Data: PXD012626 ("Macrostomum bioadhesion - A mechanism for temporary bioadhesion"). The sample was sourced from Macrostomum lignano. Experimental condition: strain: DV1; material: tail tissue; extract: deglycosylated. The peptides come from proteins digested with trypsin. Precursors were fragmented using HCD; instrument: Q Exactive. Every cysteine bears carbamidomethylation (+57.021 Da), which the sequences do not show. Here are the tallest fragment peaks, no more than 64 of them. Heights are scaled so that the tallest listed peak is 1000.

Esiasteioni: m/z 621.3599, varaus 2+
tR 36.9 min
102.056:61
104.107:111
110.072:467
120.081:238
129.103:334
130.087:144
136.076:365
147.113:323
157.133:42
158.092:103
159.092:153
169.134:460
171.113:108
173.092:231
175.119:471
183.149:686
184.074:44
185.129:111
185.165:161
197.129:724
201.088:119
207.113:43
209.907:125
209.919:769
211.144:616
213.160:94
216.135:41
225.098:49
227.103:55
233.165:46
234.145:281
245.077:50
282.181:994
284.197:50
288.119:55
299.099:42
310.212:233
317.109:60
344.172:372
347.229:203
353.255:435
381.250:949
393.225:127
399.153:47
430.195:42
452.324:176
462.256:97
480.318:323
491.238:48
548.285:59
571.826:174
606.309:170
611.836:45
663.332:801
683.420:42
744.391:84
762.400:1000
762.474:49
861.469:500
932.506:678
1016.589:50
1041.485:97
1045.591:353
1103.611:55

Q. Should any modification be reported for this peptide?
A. None to report.

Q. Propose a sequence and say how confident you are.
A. VPLAVVGGSDLSK [secure, 99%]

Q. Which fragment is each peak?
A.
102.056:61 none
104.107:111 none
110.072:467 none
120.081:238 none
129.103:334 y1-H2O
130.087:144 y1-NH3
136.076:365 none
147.113:323 y1
157.133:42 int(LA-CO)
158.092:103 none
159.092:153 none
169.134:460 a2
171.113:108 int(AV)
173.092:231 none
175.119:471 none
183.149:686 int(PL-CO)
184.074:44 none
185.129:111 int(LA)
185.165:161 none
197.129:724 b2
201.088:119 none
207.113:43 none
209.907:125 none
209.919:769 none
211.144:616 int(PL)
213.160:94 none
216.135:41 y2-H2O
225.098:49 none
227.103:55 none
233.165:46 none
234.145:281 y2
245.077:50 none
282.181:994 int(PLA)
284.197:50 int(LAV)
288.119:55 none
299.099:42 none
310.212:233 b3
317.109:60 int(GGSD)
344.172:372 none
347.229:203 y3
353.255:435 a4
381.250:949 b4
393.225:127 none
399.153:47 none
430.195:42 none
452.324:176 a5
462.256:97 y4
480.318:323 b5
491.238:48 none
548.285:59 none
571.826:174 y12²⁺
606.309:170 y6
611.836:45 none
663.332:801 y7
683.420:42 none
744.391:84 y8-H2O
762.400:1000 y8
762.474:49 none
861.469:500 y9
932.506:678 y10
1016.589:50 none
1041.485:97 none
1045.591:353 y11
1103.611:55 none

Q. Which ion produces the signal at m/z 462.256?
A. The signal at m/z 462.256 is annotated y4: the last 4 residues (DLSK), charge 1+.

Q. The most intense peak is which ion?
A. m/z 762.400: y8, the last 8 residues (VGGSDLSK), charge 1+.

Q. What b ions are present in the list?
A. b2, b3, b4 and b5.

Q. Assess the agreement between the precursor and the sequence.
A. The m/z should be 621.3586 in theory, so the error is +2.0 ppm.